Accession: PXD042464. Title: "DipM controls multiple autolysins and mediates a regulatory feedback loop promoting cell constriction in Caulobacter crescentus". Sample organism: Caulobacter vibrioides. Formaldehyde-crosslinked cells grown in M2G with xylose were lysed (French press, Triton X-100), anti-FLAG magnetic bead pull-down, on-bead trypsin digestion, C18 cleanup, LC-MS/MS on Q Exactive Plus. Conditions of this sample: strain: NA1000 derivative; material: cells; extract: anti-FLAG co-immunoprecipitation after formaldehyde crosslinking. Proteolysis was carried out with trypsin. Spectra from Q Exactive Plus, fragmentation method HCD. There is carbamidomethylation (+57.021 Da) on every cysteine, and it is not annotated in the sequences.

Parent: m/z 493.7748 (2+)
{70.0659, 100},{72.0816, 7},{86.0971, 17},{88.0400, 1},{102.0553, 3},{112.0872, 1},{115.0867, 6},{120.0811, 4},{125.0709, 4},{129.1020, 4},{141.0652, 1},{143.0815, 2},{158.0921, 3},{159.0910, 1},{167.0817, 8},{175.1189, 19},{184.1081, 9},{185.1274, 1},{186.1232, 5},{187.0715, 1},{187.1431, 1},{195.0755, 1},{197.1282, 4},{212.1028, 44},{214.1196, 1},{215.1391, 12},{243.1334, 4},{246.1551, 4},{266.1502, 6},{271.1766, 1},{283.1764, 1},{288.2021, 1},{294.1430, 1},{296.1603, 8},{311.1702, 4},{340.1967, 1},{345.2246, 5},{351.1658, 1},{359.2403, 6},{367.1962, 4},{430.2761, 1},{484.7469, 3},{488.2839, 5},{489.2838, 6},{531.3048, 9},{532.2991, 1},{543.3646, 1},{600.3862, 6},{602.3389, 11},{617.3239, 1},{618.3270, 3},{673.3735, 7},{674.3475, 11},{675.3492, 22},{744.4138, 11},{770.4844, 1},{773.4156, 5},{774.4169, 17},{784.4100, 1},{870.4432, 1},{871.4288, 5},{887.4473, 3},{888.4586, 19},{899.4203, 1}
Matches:
1) ELAAAWVAR (confidence 99%)
Chemical formula: C45H71N13O12 | Theoretical neutral mass: 985.5345 Da | Explained intensity: 28% | Bonds covered: 7 of 8 | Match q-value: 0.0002 | Protein's organism: Caulobacter vibrioides | Residues the ladder does not order: E1-L2
Peaks accounted for:
  72.0816 imm V
  86.0971 imm L/I
  102.0553 a1
  112.0872 imm R-NH3
  158.0921 y1-NH3
  159.0910 imm W
  175.1189 y1
  214.1196 internal-AAA
  215.1391 a2
  243.1334 b2
  246.1551 y2
  296.1603 b3-H2O
  345.2246 y3
  367.1962 b4-H2O
  531.3048 y4
  602.3389 y5
  673.3735 y6
  744.4138 y7